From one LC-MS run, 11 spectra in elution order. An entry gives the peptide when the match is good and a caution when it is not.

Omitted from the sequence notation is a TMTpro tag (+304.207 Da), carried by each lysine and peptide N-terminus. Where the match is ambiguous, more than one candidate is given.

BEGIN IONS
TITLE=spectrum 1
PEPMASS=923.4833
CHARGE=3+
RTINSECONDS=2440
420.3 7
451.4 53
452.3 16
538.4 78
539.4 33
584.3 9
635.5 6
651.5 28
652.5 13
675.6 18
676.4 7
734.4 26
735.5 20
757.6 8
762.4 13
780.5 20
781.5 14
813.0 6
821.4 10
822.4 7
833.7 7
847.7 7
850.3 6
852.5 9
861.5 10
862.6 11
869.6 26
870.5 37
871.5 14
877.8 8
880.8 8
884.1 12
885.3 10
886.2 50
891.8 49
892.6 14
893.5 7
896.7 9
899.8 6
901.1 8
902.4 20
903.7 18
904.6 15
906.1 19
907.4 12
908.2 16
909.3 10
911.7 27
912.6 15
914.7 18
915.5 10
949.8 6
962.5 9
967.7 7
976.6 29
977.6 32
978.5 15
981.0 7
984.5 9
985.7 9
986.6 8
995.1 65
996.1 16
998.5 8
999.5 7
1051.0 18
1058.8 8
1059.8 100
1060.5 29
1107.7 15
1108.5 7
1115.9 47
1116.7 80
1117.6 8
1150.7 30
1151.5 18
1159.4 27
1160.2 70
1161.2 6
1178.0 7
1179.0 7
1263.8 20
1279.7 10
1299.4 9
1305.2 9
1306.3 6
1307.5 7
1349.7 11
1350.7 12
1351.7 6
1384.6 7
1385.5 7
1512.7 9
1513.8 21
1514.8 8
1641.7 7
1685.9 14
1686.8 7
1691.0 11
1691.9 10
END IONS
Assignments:
- 451.4: y1
- 538.4: y2
- 651.5: y3
- 780.5: y4
- 998.5: y6
- 1279.7: b9
- 1350.7: b10
- 1513.8: b11
- 757.6: b11++
- 1641.7: b12
- 821.4: b12++
- 886.2: b13++
- 995.1: b15++
- 1059.8: b16++
- 1115.9: b17++
- 908.2: y13-H2O++
- 1150.7: b18-H2O++
- 452.3: y1 iso1
- 539.4: y2 iso1
- 652.5: y3 iso1
- 1351.7: b10 iso1
- 1514.8: b11 iso1
Rank 1: Q[+0.9840]TTVSNSQQAYQEAFEISK
Confidence: 55%
Could also be: QTTVSNSQ[+0.9840]QAYQEAFEISK (confidence 15%); QTTVSN[+0.9840]SQQAYQEAFEISK (confidence 15%); QTTVSNSQQ[+0.9840]AYQEAFEISK (confidence 10%)
These differ only in where the modification sits.
Source protein: 14-3-3 protein beta/alpha (YWHAB, P31946)
Location: 141-159

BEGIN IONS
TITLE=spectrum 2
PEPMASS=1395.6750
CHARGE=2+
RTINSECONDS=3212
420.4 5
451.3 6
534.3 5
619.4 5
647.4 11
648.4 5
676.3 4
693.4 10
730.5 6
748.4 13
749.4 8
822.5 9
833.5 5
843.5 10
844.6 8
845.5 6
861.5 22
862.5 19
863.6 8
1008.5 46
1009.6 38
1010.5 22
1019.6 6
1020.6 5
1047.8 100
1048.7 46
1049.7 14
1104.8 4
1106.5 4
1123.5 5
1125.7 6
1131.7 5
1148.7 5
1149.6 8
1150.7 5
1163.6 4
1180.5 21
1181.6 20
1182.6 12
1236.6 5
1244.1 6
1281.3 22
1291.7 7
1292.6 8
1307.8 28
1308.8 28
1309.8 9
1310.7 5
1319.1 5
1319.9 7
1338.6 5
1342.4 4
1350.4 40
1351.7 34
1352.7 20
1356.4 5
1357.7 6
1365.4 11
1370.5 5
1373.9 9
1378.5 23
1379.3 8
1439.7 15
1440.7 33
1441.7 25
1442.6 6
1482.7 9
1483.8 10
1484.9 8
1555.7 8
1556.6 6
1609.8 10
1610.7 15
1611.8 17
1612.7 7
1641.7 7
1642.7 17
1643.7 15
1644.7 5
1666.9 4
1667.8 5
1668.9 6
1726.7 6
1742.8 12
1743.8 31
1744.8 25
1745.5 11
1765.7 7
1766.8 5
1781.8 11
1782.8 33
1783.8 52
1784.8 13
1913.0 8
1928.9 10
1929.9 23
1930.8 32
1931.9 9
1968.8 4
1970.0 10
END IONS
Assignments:
- 451.3: y1
- 693.4: y3
- 822.5: y4
- 1008.5: y6
- 1123.5: y7
- 1180.5: y8
- 1440.7: y10
- 1555.7: y11
- 1642.7: y12
- 1743.8: y13
- 1929.9: y14
- 420.4: b1
- 534.3: b2
- 647.4: b3
- 748.4: b4
- 861.5: b5
- 1148.7: b7
- 1610.7: b11
- 1667.8: b12
- 1782.8: b13
- 1968.8: b15
- 676.3: y3-NH3
- 1106.5: y7-NH3
- 1163.6: y8-NH3
- 1291.7: y9-H2O
- 1292.6: y9-NH3
- 1726.7: y13-NH3
- 730.5: b4-H2O
- 843.5: b5-H2O
- 1131.7: b7-NH3
- 1765.7: b13-NH3
- 619.4: a3
- 833.5: a5
- 1019.6: a6
- 648.4: b3 iso1
- 749.4: b4 iso1
- 1181.6: y8 iso1
- 1441.7: y10 iso1
- 1556.6: y11 iso1
- 1611.8: b11 iso1
- 1643.7: y12 iso1
- 1668.9: b12 iso1
- 1744.8: y13 iso1
- 1766.8: b13-NH3 iso1
- 1930.8: y14 iso1
Rank 1: DNLTLWTSDMQ[+0.9840]GDGEEQNK
Confidence: 35%
Could also be: DN[+0.9840]LTLWTSDMQGDGEEQNK (confidence 10%)
These differ only in where the modification sits.

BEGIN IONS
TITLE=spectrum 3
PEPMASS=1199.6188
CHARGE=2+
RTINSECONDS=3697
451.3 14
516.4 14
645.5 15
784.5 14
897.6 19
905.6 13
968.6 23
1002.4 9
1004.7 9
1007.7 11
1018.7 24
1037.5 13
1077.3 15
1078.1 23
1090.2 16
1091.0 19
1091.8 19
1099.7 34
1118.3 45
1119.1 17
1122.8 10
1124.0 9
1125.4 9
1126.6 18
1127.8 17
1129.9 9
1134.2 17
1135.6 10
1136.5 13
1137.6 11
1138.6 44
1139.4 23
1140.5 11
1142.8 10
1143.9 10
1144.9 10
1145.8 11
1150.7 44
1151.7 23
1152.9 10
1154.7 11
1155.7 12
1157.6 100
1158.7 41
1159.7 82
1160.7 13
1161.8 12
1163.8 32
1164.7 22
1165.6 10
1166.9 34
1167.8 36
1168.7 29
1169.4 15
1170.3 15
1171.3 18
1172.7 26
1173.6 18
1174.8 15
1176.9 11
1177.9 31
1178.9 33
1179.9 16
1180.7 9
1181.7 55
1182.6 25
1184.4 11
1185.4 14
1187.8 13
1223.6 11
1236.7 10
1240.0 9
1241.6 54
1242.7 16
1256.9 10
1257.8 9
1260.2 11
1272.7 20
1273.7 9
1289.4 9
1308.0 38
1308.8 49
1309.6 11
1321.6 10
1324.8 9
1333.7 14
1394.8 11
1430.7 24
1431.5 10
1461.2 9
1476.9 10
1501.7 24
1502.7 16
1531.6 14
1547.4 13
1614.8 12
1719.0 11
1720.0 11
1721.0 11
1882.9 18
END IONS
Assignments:
- 1157.6: y11
- 1272.7: y12
- 1430.7: y14
- 1501.7: y15
- 1614.8: y16
- 784.5: b5
- 897.6: b6
- 968.6: b7
- 1126.6: b9
- 1241.6: b10
- 1882.9: b17
- 1223.6: b10-H2O
- 1394.8: b12-H2O
- 516.4: y4 or b3-H2O
- 1158.7: y11 iso1
- 1242.7: b10 iso1
- 1273.7: y12 iso1
- 1431.5: y14 iso1
- 1502.7: y15 iso1
Rank 1: ATGSYIAGTN[+0.9840]GNSNGLVPMLR
Confidence: 80%
Could also be: none

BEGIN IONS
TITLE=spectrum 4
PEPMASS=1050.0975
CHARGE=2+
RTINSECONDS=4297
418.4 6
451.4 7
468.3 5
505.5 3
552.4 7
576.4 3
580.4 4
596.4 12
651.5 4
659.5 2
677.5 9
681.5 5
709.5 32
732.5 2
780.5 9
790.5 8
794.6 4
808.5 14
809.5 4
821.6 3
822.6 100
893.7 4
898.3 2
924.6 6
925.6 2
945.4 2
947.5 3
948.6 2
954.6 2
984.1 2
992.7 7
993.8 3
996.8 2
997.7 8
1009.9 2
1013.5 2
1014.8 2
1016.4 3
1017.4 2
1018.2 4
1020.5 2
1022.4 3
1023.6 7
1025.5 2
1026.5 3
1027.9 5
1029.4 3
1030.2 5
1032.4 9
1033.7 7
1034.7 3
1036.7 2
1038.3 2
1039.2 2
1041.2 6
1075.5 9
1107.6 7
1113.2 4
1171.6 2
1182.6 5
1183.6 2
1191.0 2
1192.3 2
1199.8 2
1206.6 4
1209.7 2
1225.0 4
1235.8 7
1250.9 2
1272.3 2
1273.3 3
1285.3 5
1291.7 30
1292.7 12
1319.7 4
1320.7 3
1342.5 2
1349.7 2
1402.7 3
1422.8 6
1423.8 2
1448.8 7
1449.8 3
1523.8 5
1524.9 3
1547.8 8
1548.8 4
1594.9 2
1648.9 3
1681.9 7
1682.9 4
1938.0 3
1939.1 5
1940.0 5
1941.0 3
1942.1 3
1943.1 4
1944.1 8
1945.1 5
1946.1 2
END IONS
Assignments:
- 451.4: y1
- 552.4: y2
- 651.5: y3
- 780.5: y4
- 893.7: y5
- 992.7: y6
- 1291.7: y9
- 1422.8: y10
- 1523.8: y11
- 1594.9: y12
- 1681.9: y13
- 418.4: b1
- 505.5: b2
- 576.4: b3
- 677.5: b4
- 808.5: b5
- 1206.6: b9
- 1319.7: b10
- 1448.8: b11
- 1547.8: b12
- 1648.9: b13
- 659.5: b4-H2O
- 790.5: b5-H2O
- 1041.2: prec-H2O++
- 809.5: b5 iso1
- 993.8: y6 iso1
- 1292.7: y9 iso1
- 1320.7: b10 iso1
- 1423.8: y10 iso1
- 1449.8: b11 iso1
- 1524.9: y11 iso1
- 1548.8: b12 iso1
- 1682.9: y13 iso1
Rank 1: LSATMPSDVLEVTK
Confidence: 99%
Could also be: none
Source protein: Eukaryotic initiation factor 4A-I (EIF4A1, P60842)
Location: 212-225
Stretches of unproven order: P6-D8

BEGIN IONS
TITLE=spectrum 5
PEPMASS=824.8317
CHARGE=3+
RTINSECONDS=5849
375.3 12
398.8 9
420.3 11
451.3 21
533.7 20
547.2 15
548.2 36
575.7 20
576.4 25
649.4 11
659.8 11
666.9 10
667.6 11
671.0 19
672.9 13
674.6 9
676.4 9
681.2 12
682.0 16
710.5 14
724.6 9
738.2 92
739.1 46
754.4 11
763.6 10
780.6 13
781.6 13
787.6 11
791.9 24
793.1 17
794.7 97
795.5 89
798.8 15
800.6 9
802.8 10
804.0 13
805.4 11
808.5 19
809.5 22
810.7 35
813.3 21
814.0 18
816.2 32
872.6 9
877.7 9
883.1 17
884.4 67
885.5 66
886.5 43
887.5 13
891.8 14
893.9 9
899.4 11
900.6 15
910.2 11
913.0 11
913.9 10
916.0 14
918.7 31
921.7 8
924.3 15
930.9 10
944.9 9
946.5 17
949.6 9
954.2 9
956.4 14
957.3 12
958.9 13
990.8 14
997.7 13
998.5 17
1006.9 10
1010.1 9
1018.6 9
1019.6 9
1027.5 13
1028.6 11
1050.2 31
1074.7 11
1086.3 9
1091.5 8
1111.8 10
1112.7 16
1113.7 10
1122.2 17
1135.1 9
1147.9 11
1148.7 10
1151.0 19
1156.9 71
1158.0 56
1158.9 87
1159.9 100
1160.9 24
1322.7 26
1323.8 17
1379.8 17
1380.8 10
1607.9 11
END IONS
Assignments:
- 375.3: y3
- 674.6: y6
- 787.6: y7
- 884.4: y8
- 997.7: y9
- 1112.7: y10
- 1322.7: y12
- 1379.8: y13
- 804.0: y16++
- 681.2: b8++
- 738.2: b9++ or y14-H2O++
- 1113.7: y10 iso1
- 1323.8: y12 iso1
- 1380.8: y13 iso1
Rank 1: KEGGLGPLN[+0.9840]IPLLADVTR
Confidence: 70%
Could also be: KEGGLGPLNIPLLADVTR via the M+1 peak (confidence 25%)
The 1 Da shift has two readings: isotope or deamidation.
Source protein: Peroxiredoxin-2 (PRDX2, P32119)
Location: 92-109

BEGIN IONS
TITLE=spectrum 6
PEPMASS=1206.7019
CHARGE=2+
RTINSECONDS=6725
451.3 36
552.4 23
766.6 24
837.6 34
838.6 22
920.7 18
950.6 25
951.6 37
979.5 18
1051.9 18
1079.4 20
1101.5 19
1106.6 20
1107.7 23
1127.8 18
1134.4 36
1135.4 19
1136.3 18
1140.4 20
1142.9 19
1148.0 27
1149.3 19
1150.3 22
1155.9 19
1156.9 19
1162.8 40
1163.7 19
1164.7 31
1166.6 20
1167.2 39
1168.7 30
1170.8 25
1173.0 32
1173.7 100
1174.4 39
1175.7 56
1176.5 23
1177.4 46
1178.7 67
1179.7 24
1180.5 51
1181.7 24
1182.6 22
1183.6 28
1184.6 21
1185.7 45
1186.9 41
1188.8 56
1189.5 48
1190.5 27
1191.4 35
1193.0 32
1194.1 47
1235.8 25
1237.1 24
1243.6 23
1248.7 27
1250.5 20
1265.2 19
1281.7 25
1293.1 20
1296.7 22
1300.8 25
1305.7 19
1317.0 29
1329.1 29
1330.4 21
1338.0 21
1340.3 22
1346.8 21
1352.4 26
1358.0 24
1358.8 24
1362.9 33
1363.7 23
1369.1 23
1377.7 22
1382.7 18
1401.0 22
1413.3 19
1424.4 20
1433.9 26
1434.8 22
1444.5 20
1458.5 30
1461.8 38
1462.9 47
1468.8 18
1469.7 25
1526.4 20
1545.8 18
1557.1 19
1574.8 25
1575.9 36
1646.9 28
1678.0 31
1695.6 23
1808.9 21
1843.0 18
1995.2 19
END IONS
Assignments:
- 451.3: y1
- 552.4: y2
- 766.6: y4
- 837.6: y5
- 950.6: y6
- 1164.7: y8
- 1235.8: y9
- 1434.8: y11
- 1678.0: y14
- 1808.9: y15
- 1995.2: y17
- 1106.6: b8
- 1248.7: b10
- 1462.9: b12
- 1575.9: b13
- 1646.9: b14
- 1843.0: b16-H2O
- 838.6: y5 iso1
Rank 1: ISVMGGEQAAN[+0.9840]VLATITK
Confidence: 75%
Could also be: ISVMGGEQAANVLATITK via the M+1 peak (confidence 5%)
The 1 Da shift has two readings: isotope or deamidation.
Source protein: Methylcrotonoyl-CoA carboxylase beta chain, mitochondrial (MCCC2, Q9HCC0)
Location: 470-487

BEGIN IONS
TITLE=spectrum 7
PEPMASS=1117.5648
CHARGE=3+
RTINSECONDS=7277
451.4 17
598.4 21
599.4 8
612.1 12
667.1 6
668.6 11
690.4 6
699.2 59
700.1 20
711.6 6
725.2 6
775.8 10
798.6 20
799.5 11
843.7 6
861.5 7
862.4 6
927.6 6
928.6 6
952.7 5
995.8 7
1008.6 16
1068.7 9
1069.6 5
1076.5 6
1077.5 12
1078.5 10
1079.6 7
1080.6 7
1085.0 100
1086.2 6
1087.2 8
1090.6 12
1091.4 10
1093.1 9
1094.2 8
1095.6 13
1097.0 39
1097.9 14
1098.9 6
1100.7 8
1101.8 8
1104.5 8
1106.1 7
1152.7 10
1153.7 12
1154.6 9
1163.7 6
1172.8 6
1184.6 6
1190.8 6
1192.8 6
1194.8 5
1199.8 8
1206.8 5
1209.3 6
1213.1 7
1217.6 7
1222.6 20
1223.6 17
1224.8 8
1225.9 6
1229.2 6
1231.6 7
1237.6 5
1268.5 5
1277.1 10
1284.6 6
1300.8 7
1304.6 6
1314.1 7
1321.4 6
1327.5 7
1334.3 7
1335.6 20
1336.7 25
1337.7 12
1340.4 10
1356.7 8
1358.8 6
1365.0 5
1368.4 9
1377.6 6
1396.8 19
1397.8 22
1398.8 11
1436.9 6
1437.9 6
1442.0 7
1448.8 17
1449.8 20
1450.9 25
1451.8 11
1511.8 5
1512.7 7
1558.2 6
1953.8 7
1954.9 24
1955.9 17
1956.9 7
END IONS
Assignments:
- 451.4: y1
- 598.4: y2
- 711.6: y3
- 798.6: y4
- 927.6: y5
- 1095.6: y7
- 1152.7: y8
- 1396.8: y10
- 699.2: y10++
- 1511.8: y11
- 843.7: y13++
- 861.5: b5
- 1222.6: b8
- 1335.6: b9
- 668.6: b9++
- 1448.8: b10
- 1953.8: b15
- 1090.6: b17-H2O++
- 599.4: y2 iso1
- 799.5: y4 iso1
- 1223.6: b8 iso1
Rank 1: QNQDAFDVIITDSSDPM[+15.9949]GPAESLFK via the M+1 peak
Confidence: 60%
Could also be: QN[+0.9840]QDAFDVIITDSSDPM[+15.9949]GPAESLFK (confidence 10%); Q[+0.9840]NQDAFDVIITDSSDPM[+15.9949]GPAESLFK (confidence 10%); QNQ[+0.9840]DAFDVIITDSSDPM[+15.9949]GPAESLFK (confidence 5%)
Source protein: Spermidine synthase (SRM, P19623)
Location: 162-186

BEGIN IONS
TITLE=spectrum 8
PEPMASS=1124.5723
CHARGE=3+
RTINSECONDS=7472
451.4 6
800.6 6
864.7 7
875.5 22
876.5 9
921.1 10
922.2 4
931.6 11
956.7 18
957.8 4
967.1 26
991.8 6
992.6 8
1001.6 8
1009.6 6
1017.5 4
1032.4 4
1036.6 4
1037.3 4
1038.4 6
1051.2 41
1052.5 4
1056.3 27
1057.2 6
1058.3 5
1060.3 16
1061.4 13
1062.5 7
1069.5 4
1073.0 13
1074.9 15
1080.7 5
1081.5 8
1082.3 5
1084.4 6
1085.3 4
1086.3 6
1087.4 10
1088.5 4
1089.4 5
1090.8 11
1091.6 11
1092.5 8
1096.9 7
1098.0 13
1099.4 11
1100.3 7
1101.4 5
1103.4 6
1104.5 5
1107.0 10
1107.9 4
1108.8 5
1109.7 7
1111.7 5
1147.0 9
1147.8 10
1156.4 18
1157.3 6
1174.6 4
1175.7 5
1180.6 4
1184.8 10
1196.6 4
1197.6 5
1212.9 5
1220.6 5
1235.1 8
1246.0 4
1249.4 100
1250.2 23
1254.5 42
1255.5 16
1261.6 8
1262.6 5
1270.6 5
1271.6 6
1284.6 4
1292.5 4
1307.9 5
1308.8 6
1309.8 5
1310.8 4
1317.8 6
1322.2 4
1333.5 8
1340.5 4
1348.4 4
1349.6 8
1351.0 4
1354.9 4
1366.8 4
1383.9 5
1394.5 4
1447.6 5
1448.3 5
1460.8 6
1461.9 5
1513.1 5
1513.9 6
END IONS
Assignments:
- 875.5: y8
- 1174.6: y11
- 1261.6: y12
- 921.1: b15++
- 956.7: b16++
- 1056.3: b18++
- 1099.4: b19++
- 1184.8: b21++
- 1249.4: b22++
- 1333.5: b24++
- 931.6: b6-H2O
- 1090.8: b19-H2O++
- 1147.0: b20-H2O++
- 1156.4: b20++ or y11-H2O
- 876.5: y8 iso1
- 1262.6: y12 iso1
Rank 1: FNQAIAHPGEMVGALAAQSLGEPATQMTLN
Confidence: 99%
Could also be: none
Source protein: DNA-directed RNA polymerase II subunit RPB1 (POLR2A, P24928)
Location: 1076-1105
Stretches of unproven order: F1-L15, A17-Q18, L20-G21, P23-A24, T25-N30

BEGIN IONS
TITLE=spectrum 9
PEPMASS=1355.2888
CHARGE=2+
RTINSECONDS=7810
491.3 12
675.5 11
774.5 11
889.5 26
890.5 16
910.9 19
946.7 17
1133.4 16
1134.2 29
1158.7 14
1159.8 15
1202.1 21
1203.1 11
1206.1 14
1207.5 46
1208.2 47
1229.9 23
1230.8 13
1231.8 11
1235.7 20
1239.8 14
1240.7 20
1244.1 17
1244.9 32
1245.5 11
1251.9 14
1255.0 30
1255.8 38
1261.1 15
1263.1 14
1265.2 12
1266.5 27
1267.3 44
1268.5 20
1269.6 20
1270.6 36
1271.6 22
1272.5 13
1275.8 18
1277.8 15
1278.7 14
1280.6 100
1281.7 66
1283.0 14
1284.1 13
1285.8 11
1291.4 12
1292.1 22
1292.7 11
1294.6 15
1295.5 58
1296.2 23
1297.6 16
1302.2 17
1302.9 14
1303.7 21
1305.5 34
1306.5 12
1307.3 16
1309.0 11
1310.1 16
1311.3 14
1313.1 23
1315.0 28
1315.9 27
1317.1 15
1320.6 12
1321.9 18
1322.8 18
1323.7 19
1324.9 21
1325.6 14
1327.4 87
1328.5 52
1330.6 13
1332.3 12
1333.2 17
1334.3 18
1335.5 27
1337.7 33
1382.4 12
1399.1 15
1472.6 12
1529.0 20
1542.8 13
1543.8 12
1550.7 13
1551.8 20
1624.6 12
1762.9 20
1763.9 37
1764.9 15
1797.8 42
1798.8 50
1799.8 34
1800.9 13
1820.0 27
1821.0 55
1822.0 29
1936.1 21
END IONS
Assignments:
- 946.7: y6
- 1158.7: y8
- 1315.0: y9
- 1820.0: y13
- 491.3: b1
- 675.5: b3
- 774.5: b4
- 889.5: b5
- 1295.5: b8
- 1550.7: b10
- 1762.9: b12
- 890.5: b5 iso1
- 1315.9: y9 iso1
Rank 1: WLAVDYENVRPDIVLLGK via the M+1 peak
Confidence: 45%
Could also be: WLAVDYEN[+0.9840]VRPDIVLLGK (confidence 25%)
The 1 Da shift has two readings: isotope or deamidation.

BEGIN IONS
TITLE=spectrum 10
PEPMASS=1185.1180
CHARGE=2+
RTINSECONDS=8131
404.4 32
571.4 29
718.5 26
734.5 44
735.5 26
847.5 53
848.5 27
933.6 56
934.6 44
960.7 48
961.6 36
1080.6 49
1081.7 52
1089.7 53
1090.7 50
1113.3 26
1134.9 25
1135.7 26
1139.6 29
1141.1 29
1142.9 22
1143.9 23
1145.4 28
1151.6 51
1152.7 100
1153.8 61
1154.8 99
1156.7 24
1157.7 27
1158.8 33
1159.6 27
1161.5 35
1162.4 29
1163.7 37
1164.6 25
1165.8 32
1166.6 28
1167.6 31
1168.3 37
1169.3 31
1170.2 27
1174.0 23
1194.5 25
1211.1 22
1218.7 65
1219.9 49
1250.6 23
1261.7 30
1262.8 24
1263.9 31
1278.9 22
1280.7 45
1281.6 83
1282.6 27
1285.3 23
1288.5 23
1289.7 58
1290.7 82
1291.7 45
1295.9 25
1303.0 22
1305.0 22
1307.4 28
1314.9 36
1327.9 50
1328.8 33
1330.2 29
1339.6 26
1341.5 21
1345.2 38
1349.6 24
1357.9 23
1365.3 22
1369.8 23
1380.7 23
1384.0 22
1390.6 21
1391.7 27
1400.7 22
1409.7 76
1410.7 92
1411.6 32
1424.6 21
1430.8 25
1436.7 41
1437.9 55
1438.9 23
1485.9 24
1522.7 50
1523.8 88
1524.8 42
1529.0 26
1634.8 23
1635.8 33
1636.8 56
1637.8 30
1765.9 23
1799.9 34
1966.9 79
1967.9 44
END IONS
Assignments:
- 571.4: y5
- 718.5: y6
- 933.6: y8
- 1080.6: y9
- 1151.6: y10
- 1280.7: y11
- 1409.7: y12
- 1522.7: y13
- 1635.8: y14
- 404.4: b1
- 734.5: b4
- 847.5: b5
- 960.7: b6
- 1089.7: b7
- 1218.7: b8
- 1289.7: b9
- 1436.7: b10
- 1523.8: b11
- 1634.8: b12-NH3
- 1261.7: a9
- 735.5: b4 iso1
- 848.5: b5 iso1
- 961.6: b6 iso1
- 1219.9: b8 iso1
- 1524.8: b11 iso1
Rank 1: VSNELLEEAFSQFGPIER
Confidence: 99%
Could also be: none
Source protein: Splicing factor, proline- and glutamine-rich (SFPQ, P23246)
Location: 382-399
Stretches of unproven order: S2-E4, G14-R18

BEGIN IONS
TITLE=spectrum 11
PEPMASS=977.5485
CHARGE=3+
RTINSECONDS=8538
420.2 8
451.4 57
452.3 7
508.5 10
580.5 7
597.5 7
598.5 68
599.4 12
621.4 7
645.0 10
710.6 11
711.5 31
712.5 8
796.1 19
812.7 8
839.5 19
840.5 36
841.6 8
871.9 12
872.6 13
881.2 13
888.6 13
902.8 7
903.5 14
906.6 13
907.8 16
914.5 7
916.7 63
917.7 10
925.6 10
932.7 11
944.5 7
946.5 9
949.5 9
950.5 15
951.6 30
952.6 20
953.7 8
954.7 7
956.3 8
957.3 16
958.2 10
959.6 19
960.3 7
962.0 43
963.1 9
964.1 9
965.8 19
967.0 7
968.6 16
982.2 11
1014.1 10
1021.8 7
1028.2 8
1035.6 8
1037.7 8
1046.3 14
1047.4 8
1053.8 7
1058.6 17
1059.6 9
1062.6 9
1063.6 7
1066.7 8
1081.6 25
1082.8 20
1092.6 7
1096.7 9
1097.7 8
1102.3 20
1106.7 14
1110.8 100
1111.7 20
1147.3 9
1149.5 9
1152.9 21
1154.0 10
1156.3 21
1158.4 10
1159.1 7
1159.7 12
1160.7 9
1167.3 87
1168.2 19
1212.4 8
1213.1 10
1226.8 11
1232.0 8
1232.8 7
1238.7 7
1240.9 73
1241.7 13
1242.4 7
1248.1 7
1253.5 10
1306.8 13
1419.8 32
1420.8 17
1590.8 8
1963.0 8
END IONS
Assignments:
- 451.4: y1
- 598.5: y2
- 711.5: y3
- 840.5: y4
- 968.6: y5
- 1081.6: y6
- 1058.6: b4
- 1159.7: b5
- 1306.8: b6
- 1419.8: b7
- 710.6: b7++
- 1590.8: b9
- 796.1: b9++
- 839.5: b10++
- 925.6: b12++
- 1963.0: b13
- 982.2: b13++
- 1046.3: b14++
- 1110.8: b15++
- 1167.3: b16++
- 1240.9: b17++
- 881.2: b11-H2O++
- 916.7: b12-H2O++
- 1158.4: b16-H2O++
- 452.3: y1 iso1
- 599.4: y2 iso1
- 712.5: y3 iso1
- 841.6: y4 iso1
- 1059.6: b4 iso1
- 1082.8: y6 iso1
- 1160.7: b5 iso1
- 1420.8: b7 iso1
Rank 1: KM[+15.9949]SSTFIGNSTAIQELFK
Confidence: 99%
Could also be: none
Source protein: Tubulin beta-3 chain (TUBB3, Q13509)
Location: 362-379
Stretches of unproven order: K1-S4, G8-N9, T11-A12

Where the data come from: Organism: Homo sapiens. HEK293T cells were subjected to Torin1 treatment or withdrawal of single amino acids, and newly synthesized proteins were labelled with azidohomoalanine, enriched on streptavidin and quantified by TMTpro 16plex. Sample details: strain: HEK293T; material: cultured cells; extract: AHA-labelled newly synthesized proteins, streptavidin enrichment. Digestion was done with trypsin. Acquisition details: instrument Orbitrap Fusion Lumos, fragmentation CID. MS2 resolution: low (0.5 m/z tolerance).